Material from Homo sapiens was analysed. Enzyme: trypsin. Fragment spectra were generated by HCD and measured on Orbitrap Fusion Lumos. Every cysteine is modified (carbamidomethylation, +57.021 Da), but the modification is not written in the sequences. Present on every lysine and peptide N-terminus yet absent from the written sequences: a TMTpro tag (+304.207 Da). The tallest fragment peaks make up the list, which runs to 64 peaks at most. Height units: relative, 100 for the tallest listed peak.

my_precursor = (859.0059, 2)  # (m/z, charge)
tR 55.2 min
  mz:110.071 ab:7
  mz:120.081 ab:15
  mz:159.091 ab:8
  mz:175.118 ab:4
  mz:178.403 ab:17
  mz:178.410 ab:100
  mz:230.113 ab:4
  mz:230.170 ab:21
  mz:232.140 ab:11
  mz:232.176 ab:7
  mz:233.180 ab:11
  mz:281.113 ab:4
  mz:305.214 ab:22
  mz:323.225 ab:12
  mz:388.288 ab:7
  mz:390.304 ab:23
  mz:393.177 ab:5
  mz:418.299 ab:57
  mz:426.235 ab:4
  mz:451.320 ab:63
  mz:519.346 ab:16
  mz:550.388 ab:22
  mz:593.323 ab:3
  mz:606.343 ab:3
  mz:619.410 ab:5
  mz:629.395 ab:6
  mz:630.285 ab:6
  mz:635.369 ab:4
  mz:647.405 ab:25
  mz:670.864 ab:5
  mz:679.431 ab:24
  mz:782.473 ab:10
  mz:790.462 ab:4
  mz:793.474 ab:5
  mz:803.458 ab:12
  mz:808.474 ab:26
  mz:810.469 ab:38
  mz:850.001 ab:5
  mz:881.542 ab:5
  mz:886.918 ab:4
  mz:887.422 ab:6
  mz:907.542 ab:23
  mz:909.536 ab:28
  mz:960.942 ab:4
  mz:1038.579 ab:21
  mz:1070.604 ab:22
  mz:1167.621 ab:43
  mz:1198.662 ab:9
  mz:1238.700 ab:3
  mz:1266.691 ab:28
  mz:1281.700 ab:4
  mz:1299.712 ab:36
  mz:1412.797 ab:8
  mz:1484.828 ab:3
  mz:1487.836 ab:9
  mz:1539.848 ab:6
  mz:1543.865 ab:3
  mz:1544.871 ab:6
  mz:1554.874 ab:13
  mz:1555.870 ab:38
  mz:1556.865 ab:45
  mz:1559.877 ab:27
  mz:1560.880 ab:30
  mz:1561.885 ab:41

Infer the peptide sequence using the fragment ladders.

The precursor ion at m/z 859.0059 carries charge 2+, so its neutral mass is 1715.997 Da.

The y series goes from the C-terminus, and its starting value is water plus a proton (19.018):
y1 451.320: +432.302 = K(+304.21)
y2 550.388: +99.068 = V
y3 679.431: +129.043 = E
y4 808.474: +129.043 = E
y5 907.542: +99.068 = V
y6 1070.604: +163.062 = Y
y7 1198.662: +128.058 = Q
y8 1299.712: +101.050 = T
Step from the final y ion to the whole peptide (MH+): 417.29 = L/I with the terminal +304.21

In the b series, reading runs from the N-terminus and begins at a proton (1.007):
b1 418.299: +417.292 = L/I with the terminal +304.21
b2 519.346: +101.047 = T
b3 647.405: +128.059 = Q
b4 810.469: +163.064 = Y
b5 909.536: +99.067 = V
b6 1038.579: +129.043 = E
b7 1167.621: +129.042 = E
b8 1266.691: +99.070 = V
Delta mass, final b ion to full peptide (MH+ minus water): 432.30 = K(+304.21)

For the matched peptide, ITQYVEEVK, the calculated mass is 1715.995 Da. Caveat: nothing in these steps tells L from I.

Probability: 99%
Peak annotations: [(451.320, "y1"), (550.388, "y2"), (679.431, "y3"), (808.474, "y4"), (907.542, "y5"), (1070.604, "y6"), (1198.662, "y7"), (1299.712, "y8"), (418.299, "b1"), (519.346, "b2"), (647.405, "b3"), (810.469, "b4"), (909.536, "b5"), (1038.579, "b6"), (1167.621, "b7"), (1266.691, "b8"), (790.462, "y4-H2O"), (1281.700, "y8-H2O"), (629.395, "b3-H2O"), (390.304, "a1"), (619.410, "a3"), (782.473, "a4"), (881.542, "a5"), (1238.700, "a8"), (850.001, "precursor-H2O++"), (230.113, "int. TQ"), (393.177, "int. TQY"), (305.214, "intact tag")]